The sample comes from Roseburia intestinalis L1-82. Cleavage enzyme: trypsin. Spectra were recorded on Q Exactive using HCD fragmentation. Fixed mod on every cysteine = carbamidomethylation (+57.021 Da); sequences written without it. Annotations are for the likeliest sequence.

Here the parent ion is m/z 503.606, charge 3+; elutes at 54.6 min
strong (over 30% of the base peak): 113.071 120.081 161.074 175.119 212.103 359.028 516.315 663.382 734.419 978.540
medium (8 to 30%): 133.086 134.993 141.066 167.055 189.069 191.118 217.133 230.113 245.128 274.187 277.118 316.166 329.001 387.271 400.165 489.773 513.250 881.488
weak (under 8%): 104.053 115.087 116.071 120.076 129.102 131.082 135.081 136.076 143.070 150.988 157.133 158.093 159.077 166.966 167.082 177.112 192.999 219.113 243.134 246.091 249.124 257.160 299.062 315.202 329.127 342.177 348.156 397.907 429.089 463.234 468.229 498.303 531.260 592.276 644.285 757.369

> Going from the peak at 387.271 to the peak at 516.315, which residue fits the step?
A gap of 129.044 fits glutamate (E), residue mass 129.043.

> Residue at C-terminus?
Arginine, i.e. R.

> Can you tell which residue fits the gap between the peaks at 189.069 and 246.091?
The gap is 57.022, which matches glycine (G), residue mass 57.021.

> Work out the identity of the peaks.
175.119: y1 +R; 274.187: y2 +V; 387.271: y3 +I; 516.315: y4 +E; 663.382: y5 +F; 734.419: y6 +A; 881.488: y7 +F; 978.540: y8 +P; 489.773: y8²⁺; 189.069: b2 +GM; 246.091: b3 +G; 531.260: b6 +TAI; 158.093: y1-NH3; 257.160: y2-NH3; 498.303: y4-H2O; 329.127: b4-H2O; 400.165: b5-H2O; 513.250: b6-H2O; 757.369: b8-H2O; 161.074: a2; 131.082: internal-GT-CO; 141.066: internal-GT-H2O; 159.077: internal-GT; 191.118: internal-FA-CO; 212.103: internal-GTA-H2O; 217.133: internal-PF-CO; 219.113: internal-FA; 230.113: internal-GTA; 243.134: internal-EI; 245.128: internal-PF; 249.124: internal-FE-CO; 277.118: internal-FE; 316.166: internal-PFA; 348.156: internal-AFE; 463.234: internal-PFAF; 592.276: internal-PFAFE; 104.053: immonium M; 120.081: immonium F

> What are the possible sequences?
{"GMGTAIPFAFEIVR": "99%"}

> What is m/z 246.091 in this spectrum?
The ion at m/z 246.091 is b3, corresponding to the first 3 residues (GMG), charge 1+.

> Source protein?
DJ-1 family protein (inhA, C7G7B3), residues 151 to 164.

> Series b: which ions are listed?
b2, b3 and b6.

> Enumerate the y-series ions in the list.
y1, y2, y3, y4, y5, y6, y7 and y8.